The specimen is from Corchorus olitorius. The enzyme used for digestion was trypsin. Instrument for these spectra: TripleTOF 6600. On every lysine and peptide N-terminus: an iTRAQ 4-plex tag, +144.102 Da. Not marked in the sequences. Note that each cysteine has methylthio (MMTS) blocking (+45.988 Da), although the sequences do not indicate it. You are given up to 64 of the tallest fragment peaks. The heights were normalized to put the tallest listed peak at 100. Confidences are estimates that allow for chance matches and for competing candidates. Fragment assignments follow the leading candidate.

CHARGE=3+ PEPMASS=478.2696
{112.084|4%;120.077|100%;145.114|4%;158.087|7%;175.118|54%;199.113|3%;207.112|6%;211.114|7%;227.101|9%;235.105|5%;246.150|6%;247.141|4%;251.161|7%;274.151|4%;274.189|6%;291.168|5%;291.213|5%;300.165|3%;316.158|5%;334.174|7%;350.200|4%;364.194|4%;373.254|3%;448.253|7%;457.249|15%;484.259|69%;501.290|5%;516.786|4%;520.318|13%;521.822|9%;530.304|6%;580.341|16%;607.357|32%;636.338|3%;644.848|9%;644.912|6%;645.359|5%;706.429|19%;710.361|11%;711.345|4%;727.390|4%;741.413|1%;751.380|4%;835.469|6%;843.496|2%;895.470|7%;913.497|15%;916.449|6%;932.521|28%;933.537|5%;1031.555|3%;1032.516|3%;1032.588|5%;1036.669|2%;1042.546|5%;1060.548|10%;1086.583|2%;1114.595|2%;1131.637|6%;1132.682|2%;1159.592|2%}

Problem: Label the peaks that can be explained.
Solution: y1 = 175.118; PE internal = 227.101; b1 = 274.151; y2 = 274.189; VSF internal = 334.174; b5++ = 364.194; y3 = 373.254; b7++ = 457.249; b3-NH3 = 484.259; b3 = 501.290; y4 = 520.318; y10++ = 580.341; y5 = 607.357; y6 = 706.429; b5-NH3 = 710.361; b5 = 727.390; y7 = 835.469; b7-H2O = 895.470; b7 = 913.497; y8 = 932.521; b8-H2O = 1042.546; b8 = 1060.548

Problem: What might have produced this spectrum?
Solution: EARPEVSFVVR 0.99

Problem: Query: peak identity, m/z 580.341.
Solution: What appears at m/z 580.341 is y10++, namely the last 10 residues (ARPEVSFVVR), charge 2+.